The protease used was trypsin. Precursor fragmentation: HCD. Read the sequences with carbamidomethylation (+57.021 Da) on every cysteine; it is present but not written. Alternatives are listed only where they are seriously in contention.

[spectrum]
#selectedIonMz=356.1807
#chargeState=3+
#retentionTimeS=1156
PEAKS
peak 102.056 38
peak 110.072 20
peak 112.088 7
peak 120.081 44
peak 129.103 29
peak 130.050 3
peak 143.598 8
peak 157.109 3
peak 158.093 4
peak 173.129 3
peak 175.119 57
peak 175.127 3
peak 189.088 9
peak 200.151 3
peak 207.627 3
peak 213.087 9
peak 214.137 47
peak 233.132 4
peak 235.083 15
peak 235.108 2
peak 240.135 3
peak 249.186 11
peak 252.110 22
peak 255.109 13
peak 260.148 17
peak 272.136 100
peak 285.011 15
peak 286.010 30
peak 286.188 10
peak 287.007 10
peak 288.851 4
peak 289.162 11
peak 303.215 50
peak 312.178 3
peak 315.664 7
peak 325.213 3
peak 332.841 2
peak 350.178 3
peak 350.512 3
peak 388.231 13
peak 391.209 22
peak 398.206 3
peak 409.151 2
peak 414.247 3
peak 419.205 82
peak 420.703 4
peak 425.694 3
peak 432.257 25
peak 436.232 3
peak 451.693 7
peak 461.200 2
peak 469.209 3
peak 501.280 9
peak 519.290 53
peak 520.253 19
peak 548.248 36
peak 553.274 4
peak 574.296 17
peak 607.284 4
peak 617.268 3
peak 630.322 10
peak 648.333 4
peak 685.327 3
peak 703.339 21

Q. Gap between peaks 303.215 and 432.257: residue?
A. The match is glutamate (E): gap 129.042, residue mass 129.043.

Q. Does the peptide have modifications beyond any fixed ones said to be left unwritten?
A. No reportable modification.

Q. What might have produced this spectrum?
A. RDFESEKR
Assignment confidence: 99%
Close rivals: n/a

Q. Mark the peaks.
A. 272.136 (b2), 419.205 (b3), 175.119 (y1), 519.290 (y4), 303.215 (y2), 120.081 (imm. F), 102.056 (imm. E), 548.248 (b4), 432.257 (y3), 391.209 (a3), 520.253 (a4), 260.148 (y4++), 255.109 (b2-NH3), 630.322 (y5-H2O), 286.188 (y2-NH3), 501.280 (y4-H2O), 143.598 (y2-NH3++), 315.664 (y5-H2O++), 112.088 (imm. R-NH3), 648.333 (y5), 158.093 (y1-NH3), 350.512 (parent-H2O+++ 13C), 207.627 (y3-H2O++), 350.178 (parent-H2O+++), 617.268 (b5-H2O), 157.109 (y1-H2O), 414.247 (y3-H2O), 398.206 (y6++)

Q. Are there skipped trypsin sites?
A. Yes; the enzyme missed 2, after R1 and K7.

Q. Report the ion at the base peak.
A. The signal at m/z 272.136 corresponds to b2, namely the first 2 residues (RD), charge 1+.